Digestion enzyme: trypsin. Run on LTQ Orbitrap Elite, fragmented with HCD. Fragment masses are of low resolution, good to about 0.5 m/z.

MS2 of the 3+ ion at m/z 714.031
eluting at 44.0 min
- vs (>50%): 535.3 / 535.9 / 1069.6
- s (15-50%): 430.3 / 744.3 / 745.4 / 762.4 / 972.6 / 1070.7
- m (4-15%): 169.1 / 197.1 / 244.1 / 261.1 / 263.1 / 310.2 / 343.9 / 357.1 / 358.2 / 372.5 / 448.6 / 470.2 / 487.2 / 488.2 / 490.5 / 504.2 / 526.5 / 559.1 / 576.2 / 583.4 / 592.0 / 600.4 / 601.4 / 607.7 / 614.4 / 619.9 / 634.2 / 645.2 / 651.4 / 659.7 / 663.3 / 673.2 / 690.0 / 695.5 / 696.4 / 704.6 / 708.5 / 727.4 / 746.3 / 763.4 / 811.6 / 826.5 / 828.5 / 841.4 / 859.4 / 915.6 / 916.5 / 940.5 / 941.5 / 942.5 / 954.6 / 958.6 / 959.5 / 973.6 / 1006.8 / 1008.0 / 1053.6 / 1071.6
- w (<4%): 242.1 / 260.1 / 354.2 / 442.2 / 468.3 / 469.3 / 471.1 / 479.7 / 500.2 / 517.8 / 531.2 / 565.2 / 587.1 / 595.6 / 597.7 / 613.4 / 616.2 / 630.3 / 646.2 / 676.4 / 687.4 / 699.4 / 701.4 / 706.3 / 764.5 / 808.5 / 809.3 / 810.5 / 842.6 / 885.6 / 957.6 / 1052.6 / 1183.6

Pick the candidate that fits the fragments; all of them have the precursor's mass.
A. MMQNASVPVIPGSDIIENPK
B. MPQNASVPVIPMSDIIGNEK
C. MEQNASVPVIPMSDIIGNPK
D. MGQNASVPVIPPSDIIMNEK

It is A, MMQNASVPVIPGSDIIENPK.

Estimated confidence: 0.99
Matched peaks:
m/z 1069.6: y10
m/z 535.3: y10++
m/z 1070.7: y10 isotope
m/z 744.3: b7-H2O
m/z 762.4: b7
m/z 972.6: y9
m/z 430.3: b8++
m/z 745.4: b7-H2O isotope
m/z 600.4: y5
m/z 526.5: y10-H2O++
m/z 487.2: y4 or b4-H2O
m/z 958.6: b9
m/z 592.0: y11++
m/z 763.4: b7 isotope
m/z 915.6: y8
m/z 470.2: y4-NH3
m/z 708.5: precursor-H2O+++
m/z 244.1: y2
m/z 973.6: y9 isotope
m/z 576.2: b5
m/z 663.3: b6
m/z 859.4: b8
m/z 828.5: y7
m/z 959.5: b9 isotope
m/z 916.5: y8 isotope
m/z 841.4: b8-H2O
m/z 690.0: y13++
m/z 954.6: y9-H2O
m/z 601.4: y5 isotope
m/z 263.1: b2
m/z 471.1: y4-NH3 isotope